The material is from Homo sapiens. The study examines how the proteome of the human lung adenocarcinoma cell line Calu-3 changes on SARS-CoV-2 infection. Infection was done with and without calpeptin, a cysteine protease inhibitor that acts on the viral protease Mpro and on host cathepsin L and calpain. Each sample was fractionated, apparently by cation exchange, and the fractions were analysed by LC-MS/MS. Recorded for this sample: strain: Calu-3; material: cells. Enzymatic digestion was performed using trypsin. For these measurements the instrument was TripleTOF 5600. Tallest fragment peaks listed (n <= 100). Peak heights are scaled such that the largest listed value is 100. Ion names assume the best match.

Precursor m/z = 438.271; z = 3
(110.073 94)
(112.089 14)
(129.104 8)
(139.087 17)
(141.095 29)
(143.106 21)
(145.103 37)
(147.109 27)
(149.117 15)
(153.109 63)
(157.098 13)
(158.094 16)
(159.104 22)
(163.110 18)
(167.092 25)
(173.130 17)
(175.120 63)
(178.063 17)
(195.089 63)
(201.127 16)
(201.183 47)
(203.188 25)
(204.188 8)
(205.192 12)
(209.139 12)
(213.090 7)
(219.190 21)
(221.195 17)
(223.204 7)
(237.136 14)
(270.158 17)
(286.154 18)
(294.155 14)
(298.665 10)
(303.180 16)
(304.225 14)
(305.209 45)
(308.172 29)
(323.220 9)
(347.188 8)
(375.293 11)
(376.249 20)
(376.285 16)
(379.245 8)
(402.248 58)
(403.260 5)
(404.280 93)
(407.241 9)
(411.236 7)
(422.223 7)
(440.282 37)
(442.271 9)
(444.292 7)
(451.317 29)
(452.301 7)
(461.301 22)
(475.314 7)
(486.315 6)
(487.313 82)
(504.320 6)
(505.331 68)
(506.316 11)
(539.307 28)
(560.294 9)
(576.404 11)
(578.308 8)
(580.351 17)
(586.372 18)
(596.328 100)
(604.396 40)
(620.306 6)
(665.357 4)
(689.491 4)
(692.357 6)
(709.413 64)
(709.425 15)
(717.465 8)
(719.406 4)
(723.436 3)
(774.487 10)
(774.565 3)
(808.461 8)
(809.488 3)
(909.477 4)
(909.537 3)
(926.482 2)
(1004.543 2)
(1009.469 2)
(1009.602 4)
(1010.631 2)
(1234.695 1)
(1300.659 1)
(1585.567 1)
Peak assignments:
* 175.12 = y1
* 303.18 = y2
* 402.25 = y3
* 539.31 = y4
* 270.16 = y4++
* 596.33 = y5
* 298.67 = y5++
* 709.41 = y6
* 909.54 = y8
* 404.28 = b1
* 505.33 = b2
* 604.40 = b3
* 1010.63 = b7
* 158.09 = y1-NH3
* 286.15 = y2-NH3
* 376.29 = a1
* 576.40 = a3
* 167.09 = GH-CO internal
* 195.09 = GH internal
* 209.14 = HV-CO internal
* 237.14 = HV internal
* 294.16 = GHV internal
* 308.17 = LGH internal
* 407.24 = VLGH internal
* 110.07 = immonium H
* 112.09 = immonium R-NH3
Leading candidate: (itraq8)-VTVLGHVQR
P(correct): 0.99
Monoisotopic mass: 1311.7930 Da | Share of listed intensity explained: 48% | Bonds covered: 8 of 8 | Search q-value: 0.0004 | Precursor neutral mass: 1311.791 Da